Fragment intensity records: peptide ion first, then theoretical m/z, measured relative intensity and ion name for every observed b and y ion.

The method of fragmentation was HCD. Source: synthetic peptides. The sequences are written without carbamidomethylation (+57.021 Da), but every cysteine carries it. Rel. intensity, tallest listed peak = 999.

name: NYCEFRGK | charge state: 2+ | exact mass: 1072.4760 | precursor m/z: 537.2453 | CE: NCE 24
(147.113, 20) "y1"
(204.134, 40) "y2"
(278.114, 250) "b2"
(360.235, 50) "y3"
(398.692, 210) "y6^2"
(438.144, 100) "b3"
(480.224, 539) "y7^2"
(507.304, 160) "y4"
(567.187, 30) "b4"
(636.346, 240) "y5"
(796.377, 999) "y6"
(870.356, 50) "b6"
(927.378, 20) "b7"
(959.440, 40) "y7"
END

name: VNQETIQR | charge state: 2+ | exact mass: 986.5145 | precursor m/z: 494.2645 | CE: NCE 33
(175.119, 579) "y1"
(214.119, 230) "b2"
(303.178, 280) "y2"
(342.177, 80) "b3"
(416.262, 210) "y3"
(517.309, 719) "y4"
(572.267, 110) "b5"
(646.352, 799) "y5"
(774.410, 999) "y6"
(888.453, 350) "y7"
END

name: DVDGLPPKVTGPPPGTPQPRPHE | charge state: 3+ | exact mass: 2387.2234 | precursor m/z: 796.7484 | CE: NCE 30
(148.060, 98) "y1"
(215.103, 197) "b2"
(330.130, 65) "b3"
(382.172, 49) "y3"
(387.151, 360) "b4"
(430.722, 131) "y7^2"
(500.235, 115) "b5"
(538.273, 33) "y4"
(588.817, 33) "b12^2"
(606.810, 147) "y11^2"
(635.326, 180) "y5"
(655.336, 115) "y12^2"
(764.904, 65) "b16^2"
(860.437, 360) "y7"
(896.479, 82) "y17^2"
(945.005, 999) "y18^2"
(961.485, 49) "y8"
(1001.547, 49) "y19^2"
(1018.506, 82) "y9"
(1030.058, 49) "y20^2"
(1079.573, 164) "b11"
(1087.571, 65) "y21^2"
(1115.559, 295) "y10"
(1212.612, 164) "y11"
(1309.665, 65) "y12"
(1366.686, 33) "y13"
END